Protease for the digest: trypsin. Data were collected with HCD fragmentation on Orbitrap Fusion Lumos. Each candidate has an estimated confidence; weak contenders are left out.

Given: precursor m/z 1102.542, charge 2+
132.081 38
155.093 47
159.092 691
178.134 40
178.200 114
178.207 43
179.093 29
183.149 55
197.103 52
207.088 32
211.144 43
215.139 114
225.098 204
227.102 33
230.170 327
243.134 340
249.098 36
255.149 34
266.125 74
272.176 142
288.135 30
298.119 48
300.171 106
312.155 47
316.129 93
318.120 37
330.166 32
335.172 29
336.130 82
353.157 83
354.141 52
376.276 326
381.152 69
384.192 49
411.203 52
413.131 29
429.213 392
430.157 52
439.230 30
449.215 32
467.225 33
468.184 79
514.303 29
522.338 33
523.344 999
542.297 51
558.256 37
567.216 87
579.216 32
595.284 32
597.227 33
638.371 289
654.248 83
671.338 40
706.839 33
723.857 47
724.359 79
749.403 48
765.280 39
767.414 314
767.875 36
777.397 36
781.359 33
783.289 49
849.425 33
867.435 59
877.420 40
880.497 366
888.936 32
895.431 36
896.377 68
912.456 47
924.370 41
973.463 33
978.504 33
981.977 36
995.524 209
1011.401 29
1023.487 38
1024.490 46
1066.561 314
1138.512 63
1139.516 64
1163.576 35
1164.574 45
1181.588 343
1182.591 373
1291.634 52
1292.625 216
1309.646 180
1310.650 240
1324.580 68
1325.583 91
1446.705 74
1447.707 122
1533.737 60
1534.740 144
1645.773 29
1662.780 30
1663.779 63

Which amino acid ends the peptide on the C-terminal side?
Lysine, written K.

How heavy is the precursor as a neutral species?
From (m/z − 1.00728) × 2 we get 2203.069 Da.

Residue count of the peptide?
16 residues.

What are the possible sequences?
1) IEWLESHQDADIEDFK(tmt), secure, 99%

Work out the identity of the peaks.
[(159.09, "immonium W"), (197.10, "int. SH-CO"), (207.09, "int. SH-H2O"), (215.14, "a2"), (225.10, "int. SH"), (230.17, "cleaved tag"), (243.13, "b2"), (266.13, "int. HQ"), (272.18, "int. WL-CO"), (288.14, "int. EW-CO"), (298.12, "int. EW-H2O"), (300.17, "int. WL"), (312.16, "int. LES-H2O"), (316.13, "int. EW"), (330.17, "int. LES"), (336.13, "int. ESH-H2O"), (353.16, "int. SHQ"), (354.14, "int. ESH"), (376.28, "y1"), (381.15, "int. HQD"), (411.20, "b3-H2O"), (429.21, "b3"), (430.16, "int. QDAD"), (467.23, "int. LESH"), (468.18, "int. SHQD"), (514.30, "a4"), (523.34, "y2"), (542.30, "b4"), (558.26, "int. EWLE"), (638.37, "y3"), (671.34, "b5"), (723.86, "y10 2+"), (724.36, "y10 2+ isotope"), (749.40, "y4-H2O"), (767.41, "y4"), (867.44, "a7"), (877.42, "b7-H2O"), (880.50, "y5"), (895.43, "b7"), (978.50, "y6-NH3"), (995.52, "y6"), (1023.49, "b8"), (1024.49, "b8 isotope"), (1066.56, "y7"), (1138.51, "b9"), (1139.52, "b9 isotope"), (1163.58, "y8-H2O"), (1164.57, "y8-H2O isotope"), (1181.59, "y8"), (1182.59, "y8 isotope"), (1291.63, "y9-H2O"), (1292.63, "y9-NH3"), (1309.65, "y9"), (1310.65, "y9 isotope"), (1324.58, "b11"), (1325.58, "b11 isotope"), (1446.71, "y10"), (1447.71, "y10 isotope"), (1533.74, "y11"), (1662.78, "y12")]

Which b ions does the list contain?
b2, b3, b4, b5, b7, b8, b9 and b11.

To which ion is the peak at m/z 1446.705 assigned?
m/z 1446.705 is assigned as y10, that is, the last 10 residues (HQDADIEDFK), charge 1+.

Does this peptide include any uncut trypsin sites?
It has none.